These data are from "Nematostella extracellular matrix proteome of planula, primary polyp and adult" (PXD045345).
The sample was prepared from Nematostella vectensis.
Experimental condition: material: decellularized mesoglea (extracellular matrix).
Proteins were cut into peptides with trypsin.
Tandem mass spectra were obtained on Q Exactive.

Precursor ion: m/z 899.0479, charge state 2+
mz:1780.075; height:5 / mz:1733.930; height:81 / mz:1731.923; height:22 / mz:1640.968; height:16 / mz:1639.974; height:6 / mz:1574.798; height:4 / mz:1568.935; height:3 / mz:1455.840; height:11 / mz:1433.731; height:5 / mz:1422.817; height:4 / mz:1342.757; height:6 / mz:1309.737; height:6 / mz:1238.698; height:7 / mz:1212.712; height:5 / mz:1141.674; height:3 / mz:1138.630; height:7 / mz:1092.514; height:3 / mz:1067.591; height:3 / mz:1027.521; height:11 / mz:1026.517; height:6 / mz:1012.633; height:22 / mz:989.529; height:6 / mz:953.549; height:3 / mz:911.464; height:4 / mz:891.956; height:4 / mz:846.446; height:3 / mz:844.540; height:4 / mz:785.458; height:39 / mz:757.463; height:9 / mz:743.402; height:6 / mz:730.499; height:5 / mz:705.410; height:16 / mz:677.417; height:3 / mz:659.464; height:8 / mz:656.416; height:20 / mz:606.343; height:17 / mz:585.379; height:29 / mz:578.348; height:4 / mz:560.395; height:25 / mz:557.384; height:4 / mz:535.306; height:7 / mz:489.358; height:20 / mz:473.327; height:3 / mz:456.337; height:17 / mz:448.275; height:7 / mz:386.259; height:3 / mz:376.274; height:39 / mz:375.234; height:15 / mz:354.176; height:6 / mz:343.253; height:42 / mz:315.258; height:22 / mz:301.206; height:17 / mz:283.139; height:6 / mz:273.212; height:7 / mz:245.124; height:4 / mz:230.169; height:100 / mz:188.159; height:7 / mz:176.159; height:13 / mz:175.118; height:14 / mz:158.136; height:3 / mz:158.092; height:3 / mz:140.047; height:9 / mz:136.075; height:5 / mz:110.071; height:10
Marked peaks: 376.274 is y1, 489.358 is y2, 560.395 is y3, 659.464 is y4, 730.499 is y5, 844.540 is y6, 1012.633 is y8, 1141.674 is y9, 1212.712 is y10, 343.253 is b1, 456.337 is b2, 585.379 is b3, 656.416 is b4, 785.458 is b5, 953.549 is b7, 1067.591 is b8, 1138.630 is b9, 315.258 is a1, 557.384 is a3, 757.463 is a5, 283.139 is PAN internal, 354.176 is PANA internal, 230.169 is intact tag
Proposed sequence: (tmt)-ILEAEPANAVALK(tmt)
Chance of being right: 99%
Not ruled out: -
Chemical formula: C76[13C]8H143N17[15N]2O23 | Precursor mass error: -0.0 ppm | Share of listed intensity explained: 53% | Backbone bonds with an ion: 11 of 12 | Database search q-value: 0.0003 | Protein's organism: Nematostella vectensis | Precursor neutral mass: 1796.081 Da